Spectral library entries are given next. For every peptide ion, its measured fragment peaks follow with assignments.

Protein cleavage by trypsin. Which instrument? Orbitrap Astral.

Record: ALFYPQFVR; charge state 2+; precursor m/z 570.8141
120.080   491 imm F;
157.133   525 a2;
175.118   101 y1;
185.128   345 b2;
283.143   291;
287.175   86;
323.686   290 y5++;
332.197   150 b3;
549.315   86 y4;
646.366   999 y5;
809.430   262 y6;
956.500   407 y7
How sure: near certain, 99%

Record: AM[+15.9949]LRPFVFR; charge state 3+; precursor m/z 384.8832
138.055   529;
155.081   118 b2-CH4SO;
175.119   167 y1;
202.053   152;
212.636   77;
219.079   93 b2;
253.166   118;
291.032   76;
322.187   147 y2;
333.191   113 y5++;
339.871   155;
363.549   762 prec-CH4SO+++;
366.091   110;
411.242   86 y6++;
411.744   119;
421.255   79 y3;
467.784   999 y7++;
472.776   236;
509.302   568 y8-CH4SO++;
541.302   312 y8++;
665.376   245 y5
How sure: near certain, 99%

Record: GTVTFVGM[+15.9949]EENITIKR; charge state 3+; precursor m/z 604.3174
110.071   288;
120.080   532 imm F;
129.102   726;
131.081   292 a2;
145.097   999;
147.113   312;
159.076   346 b2;
173.092   987;
175.119   713 y1;
178.053   292;
187.108   281;
201.123   543;
221.128   641;
235.107   336;
240.134   523 b3-H2O;
244.129   374;
246.144   356;
249.123   546;
260.106   313;
341.182   313 b4-H2O;
359.192   320 b4;
489.252   354;
517.345   424 y4;
571.812   324;
572.312   359;
572.782   289;
575.298   502 y9++;
587.282   312;
596.300   347;
621.346   441 y11-CH4SO++;
653.345   768 y11++;
696.345   304;
696.846   342;
744.471   382 y6;
745.404   318 y13-CH4SO++;
777.404   380 y13++;
778.404   443;
826.935   286 y14++;
837.433   303;
966.476   305;
1002.557   359 y8;
1003.555   418 y8 M+1;
1037.513   922;
1206.616   320 y10
How sure: near certain, 99%